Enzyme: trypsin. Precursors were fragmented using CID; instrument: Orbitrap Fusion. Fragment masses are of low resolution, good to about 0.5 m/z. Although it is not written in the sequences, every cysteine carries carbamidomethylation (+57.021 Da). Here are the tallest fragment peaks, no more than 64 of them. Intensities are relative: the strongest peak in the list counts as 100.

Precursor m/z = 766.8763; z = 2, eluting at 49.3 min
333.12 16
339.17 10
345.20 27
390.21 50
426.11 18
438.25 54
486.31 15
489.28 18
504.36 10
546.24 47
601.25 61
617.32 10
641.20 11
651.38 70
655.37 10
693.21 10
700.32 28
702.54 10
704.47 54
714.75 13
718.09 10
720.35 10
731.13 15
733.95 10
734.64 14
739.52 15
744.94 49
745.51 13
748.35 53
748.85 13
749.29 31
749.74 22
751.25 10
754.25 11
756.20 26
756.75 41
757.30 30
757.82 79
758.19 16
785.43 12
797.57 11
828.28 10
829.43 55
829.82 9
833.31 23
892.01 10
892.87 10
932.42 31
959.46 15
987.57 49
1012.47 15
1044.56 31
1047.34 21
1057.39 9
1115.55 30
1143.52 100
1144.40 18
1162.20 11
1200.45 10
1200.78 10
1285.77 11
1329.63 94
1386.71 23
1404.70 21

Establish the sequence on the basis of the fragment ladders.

In neutral form, the 2+ precursor at m/z 766.8763 has a mass of 1531.738 Da.

y fragments, read from the C-terminus, starting with one water and one proton (19.018):
y? 333.12: +314.10 = possibly K/Q + W
y? 390.21: +57.09 = G
y? 489.28: +99.07 = V
y? 546.24: +56.96 = G
y? 617.32: +71.08 = A
y? 704.47: +87.15 = S
y? 833.31: +128.84 = E
y? 932.42: +99.11 = V
Remaining mass between the last y ion and MH+: 600.33 = a gap, not read here

Here is the b series, read from the N-terminus and starting from a proton (1.007):
b? 486.31: +485.30 = a gap, not read here
b? 601.25: +114.94 = D
b? 700.32: +99.07 = V
b? 829.43: +129.11 = E
b? 987.57: +158.14 = possibly A + S, or G + T
b? 1044.56: +56.99 = G
b? 1143.52: +98.96 = V
b? 1200.45: +56.93 = G
b? 1329.63: +129.18 = E
b? 1386.71: +57.08 = G
What is left from the last b ion to MH+ less water: 128.02 = K/Q

Together the steps give (485.30 Da)DVESAGVGEG(K/Q), with each open stretch written as its mass.

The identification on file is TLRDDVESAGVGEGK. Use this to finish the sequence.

TLRD weighs 485.260, for the gap of 485.30.
Its calculated mass is 1531.748 Da, and the precursor gives 1531.738.

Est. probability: 0.99
Assigned peaks:
y3	333.12
y4	390.21
y5	489.28
y6	546.24
y7	617.32
y8	704.47
y9	833.31
y10	932.42
b4	486.31
b5	601.25
b6	700.32
b7	829.43
b9	987.57
b10	1044.56
b11	1143.52
b12	1200.45
b13	1329.63
b14	1386.71
a9	959.46
a11	1115.55
precursor-H2O^2	757.82
b11 iso1	1144.40